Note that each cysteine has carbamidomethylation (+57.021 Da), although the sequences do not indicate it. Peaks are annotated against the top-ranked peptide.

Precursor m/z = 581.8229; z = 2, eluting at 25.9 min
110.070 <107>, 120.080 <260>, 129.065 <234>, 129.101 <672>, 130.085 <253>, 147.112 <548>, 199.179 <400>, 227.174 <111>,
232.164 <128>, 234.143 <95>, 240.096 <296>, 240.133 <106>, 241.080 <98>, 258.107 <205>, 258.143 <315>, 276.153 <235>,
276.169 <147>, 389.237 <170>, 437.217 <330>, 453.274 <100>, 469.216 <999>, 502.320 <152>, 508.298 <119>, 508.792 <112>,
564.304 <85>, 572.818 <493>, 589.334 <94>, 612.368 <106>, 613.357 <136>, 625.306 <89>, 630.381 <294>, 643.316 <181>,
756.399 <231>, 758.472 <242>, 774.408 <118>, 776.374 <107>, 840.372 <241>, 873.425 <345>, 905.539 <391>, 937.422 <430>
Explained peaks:
y1 +K	147.11
y2 +E	276.15
y3 +L	389.24
y4 +L	502.32
y5 +Q	630.38
y6 +K	758.47
y7 +F	905.54
y7++	453.27
b2 +EQ	258.11
b6	774.41
y1-H2O	129.10
y1-NH3	130.09
y2-H2O	258.14
y5-H2O	612.37
y5-NH3	613.36
y8-H2O++	508.30
y8-NH3++	508.79
b2-H2O	240.10
b2-NH3	241.08
b5-H2O	643.32
b6-H2O	756.40
prec-H2O++	572.82
internal LL-CO	199.18
internal LL	227.17
internal FK	276.17
immonium F	120.08
Peptide candidates: {"EQFKQLLEK": "99%"}
Modified residues: none; Mass error: -7.0 ppm; Explained intensity: 65%; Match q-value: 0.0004; Measured neutral mass: 1161.631 Da; Order not fixed by the main ion series: E1-Q2

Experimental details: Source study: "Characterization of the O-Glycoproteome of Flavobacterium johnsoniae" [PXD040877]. The sample comes from Flavobacterium johnsoniae UW101. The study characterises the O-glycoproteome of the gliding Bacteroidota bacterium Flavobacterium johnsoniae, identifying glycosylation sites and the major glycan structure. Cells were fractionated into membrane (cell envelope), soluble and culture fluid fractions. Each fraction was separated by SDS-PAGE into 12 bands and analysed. Sample details: strain: UW101; material: soluble fraction; extract: SDS-PAGE gel bands, trypsin digest. Proteolysis: trypsin. MS used: Orbitrap Fusion Lumos.